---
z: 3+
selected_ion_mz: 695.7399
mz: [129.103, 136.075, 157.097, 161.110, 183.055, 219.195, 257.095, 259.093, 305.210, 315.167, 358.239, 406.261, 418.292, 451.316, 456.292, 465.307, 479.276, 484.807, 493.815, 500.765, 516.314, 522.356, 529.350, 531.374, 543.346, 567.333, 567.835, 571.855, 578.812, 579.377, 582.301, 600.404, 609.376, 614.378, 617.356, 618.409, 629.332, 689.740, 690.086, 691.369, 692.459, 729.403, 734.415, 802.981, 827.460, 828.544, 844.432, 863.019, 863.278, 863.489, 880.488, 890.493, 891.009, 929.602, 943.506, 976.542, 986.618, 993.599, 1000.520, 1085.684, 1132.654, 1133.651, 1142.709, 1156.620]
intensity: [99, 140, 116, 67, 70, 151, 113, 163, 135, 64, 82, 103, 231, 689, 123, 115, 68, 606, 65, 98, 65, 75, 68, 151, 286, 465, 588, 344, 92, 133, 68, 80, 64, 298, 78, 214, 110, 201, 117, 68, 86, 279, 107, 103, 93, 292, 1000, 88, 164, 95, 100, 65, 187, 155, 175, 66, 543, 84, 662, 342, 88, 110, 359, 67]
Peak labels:
451.316: y1 +K[iTRAQ8plex]
614.378: y2 +Y
729.403: y3 +D
844.432: y4 +D
943.506: y5 +V
1000.520: y6 +G
500.765: y6^2
1156.620: y8 +GV
578.812: y8^2
629.332: y9^2 +T
734.415: y11^2 +PI
418.292: b1 +[iTRAQ8plex]-I
531.374: b2 +L
618.409: b3 +S
828.544: b5 +PI
929.602: b6 +T
986.618: b7 +G
1085.684: b8 +V
1142.709: b9 +G
600.404: b3-H2O
689.740: precursor-H2O^3
129.103: int. GV-CO
157.097: int. GV
315.167: int. TGVG
136.075: Imm-Y
305.210: cleaved tag
Top hit: [iTRAQ8plex]-ILSPITGVGVDDYK[iTRAQ8plex]
Certainty: 99%
Modifications: an iTRAQ 8-plex tag on the N-terminus and an iTRAQ 8-plex tag on K14
Formula: C81[13C]14H157N21[15N]2O28
Calculated monoisotopic mass: 2084.1979 Da
Species: Phaeodactylum tricornutum
Order taken from the database: P4-I5

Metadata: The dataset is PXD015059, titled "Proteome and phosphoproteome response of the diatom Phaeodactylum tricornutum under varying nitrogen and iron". Material from Phaeodactylum tricornutum was analysed. enzyme=trypsin. Recorded on LTQ Orbitrap Velos.